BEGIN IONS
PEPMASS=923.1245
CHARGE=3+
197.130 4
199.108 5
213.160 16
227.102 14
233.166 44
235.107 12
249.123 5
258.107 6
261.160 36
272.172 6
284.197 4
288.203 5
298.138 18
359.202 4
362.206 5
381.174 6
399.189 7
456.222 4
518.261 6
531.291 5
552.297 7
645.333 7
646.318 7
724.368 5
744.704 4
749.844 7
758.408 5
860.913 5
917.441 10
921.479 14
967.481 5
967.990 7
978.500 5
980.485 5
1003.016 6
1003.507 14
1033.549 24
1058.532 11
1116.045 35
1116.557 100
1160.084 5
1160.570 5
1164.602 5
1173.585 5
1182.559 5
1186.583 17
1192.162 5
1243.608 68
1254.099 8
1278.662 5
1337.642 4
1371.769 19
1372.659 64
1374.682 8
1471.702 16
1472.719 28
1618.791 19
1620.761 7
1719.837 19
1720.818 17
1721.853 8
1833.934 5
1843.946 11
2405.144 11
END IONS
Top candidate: no reliable match
Observed mass: 2766.352 Da

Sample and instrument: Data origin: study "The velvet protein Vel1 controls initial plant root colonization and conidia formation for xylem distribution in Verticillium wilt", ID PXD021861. The sample derives from Verticillium dahliae JR2. Sample details: strain: JR2; material: mycelium; medium: potato dextrose medium; time: 72 h growth; extract: GFP-Trap affinity pull-down. Proteins were proteolysed with trypsin. Measurements were performed with Q Exactive HF as the instrument. Fragments with a clear isotope pattern were recalculated as singly charged ions.